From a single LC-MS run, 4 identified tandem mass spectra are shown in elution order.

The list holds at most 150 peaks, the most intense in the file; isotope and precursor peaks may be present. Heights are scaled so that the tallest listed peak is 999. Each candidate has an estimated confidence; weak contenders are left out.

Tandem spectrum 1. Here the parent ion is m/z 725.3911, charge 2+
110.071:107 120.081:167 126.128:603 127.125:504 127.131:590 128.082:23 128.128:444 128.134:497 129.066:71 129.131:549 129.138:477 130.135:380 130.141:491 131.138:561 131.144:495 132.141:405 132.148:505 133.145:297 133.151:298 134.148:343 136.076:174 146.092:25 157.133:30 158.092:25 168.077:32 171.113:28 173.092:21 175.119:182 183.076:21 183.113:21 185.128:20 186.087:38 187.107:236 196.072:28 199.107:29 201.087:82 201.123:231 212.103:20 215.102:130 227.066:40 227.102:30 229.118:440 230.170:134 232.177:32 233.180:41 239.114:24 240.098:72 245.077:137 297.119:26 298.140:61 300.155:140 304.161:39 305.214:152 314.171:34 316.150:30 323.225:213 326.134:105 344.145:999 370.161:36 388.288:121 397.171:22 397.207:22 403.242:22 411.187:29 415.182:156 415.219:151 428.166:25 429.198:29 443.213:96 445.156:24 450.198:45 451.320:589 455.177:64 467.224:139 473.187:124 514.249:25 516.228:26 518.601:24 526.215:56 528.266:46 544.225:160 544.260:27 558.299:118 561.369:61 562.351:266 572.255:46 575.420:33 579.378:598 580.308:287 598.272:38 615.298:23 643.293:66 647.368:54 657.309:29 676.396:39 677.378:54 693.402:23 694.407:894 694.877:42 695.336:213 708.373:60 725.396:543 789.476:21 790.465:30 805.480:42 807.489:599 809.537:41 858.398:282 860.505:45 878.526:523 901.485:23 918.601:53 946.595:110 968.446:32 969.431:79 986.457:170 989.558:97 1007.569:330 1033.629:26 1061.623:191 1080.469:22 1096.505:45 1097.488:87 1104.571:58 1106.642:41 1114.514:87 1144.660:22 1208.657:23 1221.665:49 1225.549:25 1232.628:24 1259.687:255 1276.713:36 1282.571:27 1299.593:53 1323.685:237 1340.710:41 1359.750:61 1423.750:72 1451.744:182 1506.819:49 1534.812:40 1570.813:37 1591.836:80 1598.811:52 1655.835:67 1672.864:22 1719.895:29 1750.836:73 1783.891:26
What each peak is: 451.320 y1; 579.378 y2; 694.407 y3; 807.489 y4; 878.526 y5; 1007.569 y6; 1106.642 y7; 1221.665 y8; 229.118 b2; 344.145 b3; 443.213 b4; 572.255 b5; 643.293 b6; 561.369 y2-H2O; 562.351 y2-NH3; 676.396 y3-H2O; 677.378 y3-NH3; 789.476 y4-H2O; 790.465 y4-NH3; 989.558 y6-H2O; 326.134 b3-H2O; 201.123 a2; 316.150 a3; 415.219 a4; 544.260 a5; 615.298 a6; 157.133 internal AL-CO; 173.092 internal EA-CO; 183.076 internal EA-H2O; 185.128 internal AL; 187.107 internal DV-CO; 201.087 internal EA; 215.102 internal DV; 227.066 internal ED-H2O; 245.077 internal ED; 300.155 internal VEA; 314.171 internal EAL; 415.182 internal DVEA; 429.198 internal EALD; 473.187 internal EDVE; 305.214 cleaved tag; 126.128 reporter; 127.125 reporter; 127.131 reporter; 128.128 reporter; 128.134 reporter; 129.131 reporter; 129.138 reporter; 130.135 reporter; 130.141 reporter; 131.138 reporter; 131.144 reporter; 132.141 reporter; 132.148 reporter; 133.145 reporter; 133.151 reporter; 134.148 reporter
Top candidate: VEDVEALDQK[+304.2071] - 99%
Theoretical neutral mass: 1448.7683 Da
Share of listed intensity explained: 69%
Bond coverage: 8 of 9

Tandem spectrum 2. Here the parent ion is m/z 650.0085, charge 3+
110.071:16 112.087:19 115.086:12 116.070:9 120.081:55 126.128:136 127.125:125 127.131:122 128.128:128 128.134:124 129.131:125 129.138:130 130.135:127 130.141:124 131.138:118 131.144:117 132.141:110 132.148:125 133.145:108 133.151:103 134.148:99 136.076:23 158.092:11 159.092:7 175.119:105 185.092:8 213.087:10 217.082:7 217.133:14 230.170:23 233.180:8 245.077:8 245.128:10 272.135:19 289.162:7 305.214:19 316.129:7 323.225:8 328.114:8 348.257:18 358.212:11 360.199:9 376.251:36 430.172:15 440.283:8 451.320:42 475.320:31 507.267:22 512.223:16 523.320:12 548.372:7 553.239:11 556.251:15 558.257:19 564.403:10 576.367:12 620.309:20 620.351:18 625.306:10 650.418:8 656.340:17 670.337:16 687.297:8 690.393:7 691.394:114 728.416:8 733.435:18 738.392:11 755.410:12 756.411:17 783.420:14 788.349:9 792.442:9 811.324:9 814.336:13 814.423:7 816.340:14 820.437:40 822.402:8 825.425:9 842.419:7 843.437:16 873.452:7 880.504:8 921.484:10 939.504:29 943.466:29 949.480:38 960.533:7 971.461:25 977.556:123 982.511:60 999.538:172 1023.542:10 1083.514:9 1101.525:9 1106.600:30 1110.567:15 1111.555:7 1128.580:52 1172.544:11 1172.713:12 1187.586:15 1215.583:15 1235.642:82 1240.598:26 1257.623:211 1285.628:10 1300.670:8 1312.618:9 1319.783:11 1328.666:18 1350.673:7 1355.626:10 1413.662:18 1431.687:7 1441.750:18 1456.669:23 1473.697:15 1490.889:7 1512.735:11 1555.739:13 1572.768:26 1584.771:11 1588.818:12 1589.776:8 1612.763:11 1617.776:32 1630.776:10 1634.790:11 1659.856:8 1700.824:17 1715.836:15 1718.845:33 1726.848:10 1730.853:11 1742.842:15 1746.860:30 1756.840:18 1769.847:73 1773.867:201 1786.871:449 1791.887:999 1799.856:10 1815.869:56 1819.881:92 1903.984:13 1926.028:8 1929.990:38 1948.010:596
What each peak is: 175.119 y1; 289.162 y2; 360.199 y3; 507.267 y4; 620.351 y5; 733.435 y6; 880.504 y7; 977.556 y8; 1128.580 y9; 1257.623 y10; 1473.697 y12; 1572.768 y13; 376.251 b1; 475.320 b2; 576.367 b3; 691.394 b4; 820.437 b5; 971.461 b6; 1215.583 b8; 1328.666 b9; 1441.750 b10; 1588.818 b11; 1659.856 b12; 158.092 y1-NH3; 272.135 y2-NH3; 960.533 y8-NH3; 1110.567 y9-H2O; 1111.555 y9-NH3; 1240.598 y10-NH3; 620.309 y10-H2O++; 1355.626 y11-NH3; 1456.669 y12-NH3; 1555.739 y13-NH3; 348.257 a1; 548.372 a3; 792.442 a5; 943.466 a6; 1187.586 a8; 1300.670 a9; 1948.010 parent; 358.212 internal PFL; 112.087 imm R-NH3; 120.081 imm F; 305.214 cleaved tag; 126.128 reporter; 127.125 reporter; 127.131 reporter; 128.128 reporter; 128.134 reporter; 129.131 reporter; 129.138 reporter; 130.135 reporter; 130.141 reporter; 131.138 reporter; 131.144 reporter; 132.141 reporter; 132.148 reporter; 133.145 reporter; 133.151 reporter; 134.148 reporter
Top candidate: [+304.2071]-AVTDEEPFLIFANR, carrying a sodium ion in place of a proton (+21.982 Da) at an undetermined site - 90%

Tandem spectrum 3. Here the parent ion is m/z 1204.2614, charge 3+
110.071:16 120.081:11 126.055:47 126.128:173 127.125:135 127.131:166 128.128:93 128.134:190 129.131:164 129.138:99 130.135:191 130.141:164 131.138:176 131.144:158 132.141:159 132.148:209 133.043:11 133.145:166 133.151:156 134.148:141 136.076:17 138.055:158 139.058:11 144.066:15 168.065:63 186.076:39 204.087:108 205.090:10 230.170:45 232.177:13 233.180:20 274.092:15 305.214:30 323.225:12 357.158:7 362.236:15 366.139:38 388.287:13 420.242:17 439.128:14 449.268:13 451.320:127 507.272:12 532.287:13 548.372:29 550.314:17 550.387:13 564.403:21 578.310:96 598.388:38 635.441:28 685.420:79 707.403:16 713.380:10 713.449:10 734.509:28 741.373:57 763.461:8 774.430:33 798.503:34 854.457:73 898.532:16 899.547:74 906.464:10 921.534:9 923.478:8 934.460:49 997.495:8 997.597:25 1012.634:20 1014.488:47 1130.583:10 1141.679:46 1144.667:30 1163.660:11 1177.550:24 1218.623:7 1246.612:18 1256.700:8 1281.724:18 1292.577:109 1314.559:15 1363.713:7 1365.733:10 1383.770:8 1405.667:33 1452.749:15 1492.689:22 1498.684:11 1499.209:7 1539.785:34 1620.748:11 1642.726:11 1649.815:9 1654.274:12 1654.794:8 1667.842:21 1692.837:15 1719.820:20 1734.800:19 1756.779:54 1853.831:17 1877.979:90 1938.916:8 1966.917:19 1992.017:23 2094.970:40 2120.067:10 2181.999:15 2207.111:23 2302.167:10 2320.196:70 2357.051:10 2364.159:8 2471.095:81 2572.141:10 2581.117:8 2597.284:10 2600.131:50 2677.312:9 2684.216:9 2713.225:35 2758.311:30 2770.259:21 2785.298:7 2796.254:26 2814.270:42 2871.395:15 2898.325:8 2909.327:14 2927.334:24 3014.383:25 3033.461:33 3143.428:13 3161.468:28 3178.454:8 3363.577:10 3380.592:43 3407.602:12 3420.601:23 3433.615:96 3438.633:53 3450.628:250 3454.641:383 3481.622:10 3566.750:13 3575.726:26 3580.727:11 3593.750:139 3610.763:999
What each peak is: 451.320 y1; 550.387 y2; 713.449 y3; 898.532 y5; 997.597 y6; 1144.667 y7; 1281.724 y8; 420.242 b1; 507.272 b2; 578.310 b3; 774.430 b5; 934.460 b6; 1130.583 b8; 550.314 a3; 906.464 a6; 110.071 imm H; 120.081 imm F; 133.043 imm C(cam); 136.076 imm Y; 305.214 cleaved tag; 126.128 reporter; 127.125 reporter; 127.131 reporter; 128.128 reporter; 128.134 reporter; 129.131 reporter; 129.138 reporter; 130.135 reporter; 130.141 reporter; 131.138 reporter; 131.144 reporter; 132.141 reporter; 132.148 reporter; 133.145 reporter; 133.151 reporter; 134.148 reporter
Top candidate: [+304.2071]-DSAPVC[+57.0215]PVDASGC[+57.0215]FTEEVTHFVGQYVK[+304.2071] isolated at M+3 - 90%
Theoretical neutral mass: 3606.7620 Da
Share of listed intensity explained: 40%
Bond coverage: 13 of 26

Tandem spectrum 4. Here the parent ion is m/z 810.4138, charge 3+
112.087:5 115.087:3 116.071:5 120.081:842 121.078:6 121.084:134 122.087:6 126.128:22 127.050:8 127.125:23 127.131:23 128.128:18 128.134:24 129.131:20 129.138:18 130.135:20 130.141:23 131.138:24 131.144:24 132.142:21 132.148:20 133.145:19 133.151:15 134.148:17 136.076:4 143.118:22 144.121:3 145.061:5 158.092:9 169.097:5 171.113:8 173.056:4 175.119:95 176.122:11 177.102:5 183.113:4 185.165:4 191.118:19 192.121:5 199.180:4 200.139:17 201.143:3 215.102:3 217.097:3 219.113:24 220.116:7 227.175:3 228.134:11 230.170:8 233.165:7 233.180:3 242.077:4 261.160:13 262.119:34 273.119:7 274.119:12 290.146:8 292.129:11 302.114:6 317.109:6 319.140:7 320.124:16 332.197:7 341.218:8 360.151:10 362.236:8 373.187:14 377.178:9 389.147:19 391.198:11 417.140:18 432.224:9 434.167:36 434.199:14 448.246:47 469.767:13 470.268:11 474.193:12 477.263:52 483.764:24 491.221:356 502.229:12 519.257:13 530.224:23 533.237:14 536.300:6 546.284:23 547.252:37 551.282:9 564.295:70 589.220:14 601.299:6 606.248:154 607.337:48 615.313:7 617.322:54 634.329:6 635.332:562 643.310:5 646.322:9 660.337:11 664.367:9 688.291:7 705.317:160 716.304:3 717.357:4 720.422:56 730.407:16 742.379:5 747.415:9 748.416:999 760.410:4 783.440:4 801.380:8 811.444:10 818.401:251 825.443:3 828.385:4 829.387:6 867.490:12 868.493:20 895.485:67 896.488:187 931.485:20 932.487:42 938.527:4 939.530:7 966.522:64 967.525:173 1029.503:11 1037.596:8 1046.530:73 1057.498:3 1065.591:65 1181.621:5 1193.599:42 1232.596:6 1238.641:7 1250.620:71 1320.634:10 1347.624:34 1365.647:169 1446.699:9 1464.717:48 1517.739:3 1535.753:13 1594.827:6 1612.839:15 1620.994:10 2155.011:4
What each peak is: 175.119 y1; 290.146 y2; 377.178 y3; 434.199 y4; 491.221 y5; 606.248 y6; 705.317 y7; 818.401 y8; 931.485 y9; 362.236 b1; 477.263 b2; 564.295 b3; 635.332 b4; 748.416 b5; 895.485 b6; 966.522 b7; 1065.591 b8; 158.092 y1-NH3; 273.119 y2-NH3; 360.151 y3-NH3; 474.193 y5-NH3; 589.220 y6-NH3; 688.291 y7-NH3; 801.380 y8-NH3; 1232.596 y12-H2O; 1347.624 y13-NH3; 1446.699 y14-NH3; 546.284 b3-H2O; 617.322 b4-H2O; 730.407 b5-H2O; 536.300 a3; 607.337 a4; 720.422 a5; 867.490 a6; 938.527 a7; 1037.596 a8; 127.050 internal GS-H2O; 143.118 internal AV-CO; 145.061 internal GS; 171.113 internal AV; 173.056 internal DG; 191.118 internal FA-CO; 199.180 internal IL-CO; 215.102 internal VD; 219.113 internal FA; 227.175 internal IL; 233.165 internal LF-CO; 261.160 internal LF; 317.109 internal DGGS; 319.140 internal NGF; 320.124 internal GFN[+0.9840]; 332.197 internal ALF; 432.224 internal FAVN; 434.167 internal NGFN[+0.9840]; 112.087 imm R-NH3; 120.081 imm F; 126.128 reporter; 127.125 reporter; 127.131 reporter; 128.128 reporter; 128.134 reporter; 129.131 reporter; 129.138 reporter; 130.135 reporter; 130.141 reporter; 131.138 reporter; 131.144 reporter; 132.142 reporter; 132.148 reporter; 133.145 reporter; 133.151 reporter; 134.148 reporter; 121.084 imm F isotope; 122.087 imm F 2nd isotope; 144.121 internal AV-CO isotope; 176.122 y1 isotope; 192.121 internal FA-CO isotope; 220.116 internal FA isotope
Top candidate: [+304.2071]-GDSALFAVNGFN[+0.9840]ILVDGGSDR - 95%
Theoretical neutral mass: 2428.2195 Da
Share of listed intensity explained: 77%
Bond coverage: 17 of 20

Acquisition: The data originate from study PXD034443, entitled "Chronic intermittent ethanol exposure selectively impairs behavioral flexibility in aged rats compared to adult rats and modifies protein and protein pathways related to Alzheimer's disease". Origin (species): Rattus norvegicus. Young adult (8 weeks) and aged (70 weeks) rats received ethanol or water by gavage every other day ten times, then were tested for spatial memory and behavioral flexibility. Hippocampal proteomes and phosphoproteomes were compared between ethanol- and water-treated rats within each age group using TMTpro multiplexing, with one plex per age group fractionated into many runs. Sample conditions: material: hippocampus; time: young adult (8 weeks old at start); tmt mix: ethanol gavage and water gavage rats; fraction: 24. The sample was digested using trypsin. Mass spectrometer used: Q Exactive HF.